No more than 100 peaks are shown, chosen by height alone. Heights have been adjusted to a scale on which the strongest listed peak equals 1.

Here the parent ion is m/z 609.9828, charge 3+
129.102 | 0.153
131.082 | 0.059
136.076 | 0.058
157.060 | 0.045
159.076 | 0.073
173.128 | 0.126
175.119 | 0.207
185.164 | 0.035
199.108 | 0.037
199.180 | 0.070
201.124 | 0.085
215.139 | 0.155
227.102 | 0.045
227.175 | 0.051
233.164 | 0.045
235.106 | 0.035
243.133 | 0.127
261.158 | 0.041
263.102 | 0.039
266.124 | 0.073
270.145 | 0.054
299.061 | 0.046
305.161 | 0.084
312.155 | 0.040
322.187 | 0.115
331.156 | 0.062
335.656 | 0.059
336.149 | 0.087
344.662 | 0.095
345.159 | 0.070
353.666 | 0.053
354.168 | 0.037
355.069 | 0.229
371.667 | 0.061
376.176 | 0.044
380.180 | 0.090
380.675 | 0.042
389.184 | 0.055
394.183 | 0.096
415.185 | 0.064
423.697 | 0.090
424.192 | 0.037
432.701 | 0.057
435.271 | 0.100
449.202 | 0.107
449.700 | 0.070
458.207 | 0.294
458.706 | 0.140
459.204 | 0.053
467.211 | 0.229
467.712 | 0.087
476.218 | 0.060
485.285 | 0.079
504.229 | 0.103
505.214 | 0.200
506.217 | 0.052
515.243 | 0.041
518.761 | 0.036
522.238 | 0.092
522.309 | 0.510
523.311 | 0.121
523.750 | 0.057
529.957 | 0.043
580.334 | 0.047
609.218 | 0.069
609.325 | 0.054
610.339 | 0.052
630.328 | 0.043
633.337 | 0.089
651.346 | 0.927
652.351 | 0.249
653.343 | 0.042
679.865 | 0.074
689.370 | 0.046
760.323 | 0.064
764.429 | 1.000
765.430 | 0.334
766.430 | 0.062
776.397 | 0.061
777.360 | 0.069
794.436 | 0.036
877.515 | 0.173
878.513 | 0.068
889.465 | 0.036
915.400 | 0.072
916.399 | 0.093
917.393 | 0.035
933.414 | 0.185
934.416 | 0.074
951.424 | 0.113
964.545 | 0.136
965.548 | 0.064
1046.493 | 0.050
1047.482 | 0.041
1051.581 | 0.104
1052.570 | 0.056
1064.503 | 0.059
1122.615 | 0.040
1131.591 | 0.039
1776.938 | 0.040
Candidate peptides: {"QQHQPSASSILESLFR": "99%"}
Elemental formula: C79H126N24O26
Cleavages seen: 12 of 15
Protein match: Ubiquitin carboxyl-terminal hydrolase 24 (USP24, Q9UPU5)
Protein positions: 1148-1163
Taxon: Homo sapiens
Neutral mass: 1826.927 Da
Peak annotations:
| m/z | ion |
|---|---|
| 175.12 | y1 |
| 322.19 | y2 |
| 435.27 | y3 |
| 522.31 | y4 |
| 651.35 | y5 |
| 764.43 | y6 |
| 877.52 | y7 |
| 964.55 | y8 |
| 1051.58 | y9 |
| 1122.62 | y10 |
| 394.18 | b3 |
| 522.24 | b4 |
| 353.67 | b6²⁺ |
| 777.36 | b7 |
| 389.18 | b7²⁺ |
| 432.70 | b8²⁺ |
| 951.42 | b9 |
| 476.22 | b9²⁺ |
| 1064.50 | b10 |
| 305.16 | y2-NH3 |
| 633.34 | y5-H2O |
| 376.18 | b3-H2O |
| 504.23 | b4-H2O |
| 505.21 | b4-NH3 |
| 344.66 | b6-H2O²⁺ |
| 345.16 | b6-NH3²⁺ |
| 380.18 | b7-H2O²⁺ |
| 380.68 | b7-NH3²⁺ |
| 423.70 | b8-H2O²⁺ |
| 424.19 | b8-NH3²⁺ |
| 933.41 | b9-H2O |
| 467.21 | b9-H2O²⁺ |
| 1046.49 | b10-H2O |
| 1047.48 | b10-NH3 |
| 523.75 | b10-H2O²⁺ |
| 131.08 | int(SA-CO) |
| 159.08 | int(SA) |
| 173.13 | int(SI-CO) |
| 199.18 | int(IL-CO) |
| 201.12 | int(SI) |
| 215.14 | int(LE-CO) |
| 227.18 | int(IL) |
| 233.16 | int(LF-CO) |
| 243.13 | int(LE) |
| 261.16 | int(LF) |
| 266.12 | int(QH) |
| 354.17 | b6²⁺ M+1 |
| 467.71 | b9-H2O²⁺ M+1 |
| 506.22 | b4-NH3 M+1 |
| 523.31 | y4 M+1 |
| 652.35 | y5 M+1 |
| 765.43 | y6 M+1 |
| 766.43 | y6 M+2 |
| 878.51 | y7 M+1 |
| 934.42 | b9-H2O M+1 |
| 965.55 | y8 M+1 |

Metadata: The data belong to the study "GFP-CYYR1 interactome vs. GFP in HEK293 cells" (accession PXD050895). The biological material was derived from Homo sapiens. Conditions of this sample: strain: HEK293; material: cell lysate; extract: GFP-Trap affinity pull-down. Proteins were cut into peptides with trypsin. How were the spectra acquired? On Q Exactive HF-X, using HCD.